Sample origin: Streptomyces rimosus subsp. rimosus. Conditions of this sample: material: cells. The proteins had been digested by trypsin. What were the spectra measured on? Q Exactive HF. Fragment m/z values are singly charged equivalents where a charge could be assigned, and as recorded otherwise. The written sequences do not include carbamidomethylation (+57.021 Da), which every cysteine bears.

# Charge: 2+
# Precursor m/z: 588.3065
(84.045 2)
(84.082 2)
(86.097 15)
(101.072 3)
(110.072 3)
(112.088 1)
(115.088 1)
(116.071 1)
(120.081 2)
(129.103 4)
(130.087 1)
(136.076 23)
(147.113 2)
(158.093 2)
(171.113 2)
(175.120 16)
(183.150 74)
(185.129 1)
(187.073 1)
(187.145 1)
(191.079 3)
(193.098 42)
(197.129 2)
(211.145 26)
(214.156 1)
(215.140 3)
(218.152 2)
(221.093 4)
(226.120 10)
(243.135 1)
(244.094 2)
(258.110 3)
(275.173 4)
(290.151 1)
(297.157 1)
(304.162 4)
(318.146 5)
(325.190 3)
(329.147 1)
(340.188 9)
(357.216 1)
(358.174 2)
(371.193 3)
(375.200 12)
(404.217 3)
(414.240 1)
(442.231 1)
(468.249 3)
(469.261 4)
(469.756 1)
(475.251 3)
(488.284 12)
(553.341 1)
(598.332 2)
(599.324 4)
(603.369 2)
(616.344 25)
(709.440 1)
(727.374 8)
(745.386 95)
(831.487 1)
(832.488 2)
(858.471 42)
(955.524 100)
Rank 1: GYPIEQLAER
ID confidence: very high
Calculated monoisotopic mass: 1174.5982 Da
Precursor error: +0.2 ppm
Intensity explained: 89%
Backbone bonds with an ion: 8 of 9
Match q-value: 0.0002
From protein: Citrate synthase (gltA2, A0ABY3Z882)
Residues: 75-84
Neutral mass: 1174.598 Da
Stretches of unproven order: G1-Y2
Fragment annotation:
imm. E-H2O	84.045
imm. L/I	86.097
imm. Q	101.072
imm. R-NH3	112.088
imm. Y	136.076
y1-NH3	158.093
y1	175.120
int. PI-CO	183.150
int. LA	185.129
a2	193.098
int. PI	211.145
int. IE-CO	215.140
b2	221.093
int. IE	243.135
int. EQ	258.110
a3	290.151
y2	304.162
b3	318.146
int. PIE	340.188
y3-NH3	358.174
int. IEQ	371.193
y3	375.200
int. EQLA	442.231
int. PIEQ	468.249
y8-H2O(2+)	469.261
y8-NH3(2+)	469.756
y4	488.284
y5-H2O	598.332
y5	616.344
y6-H2O	727.374
y6	745.386
y7	858.471
y8	955.524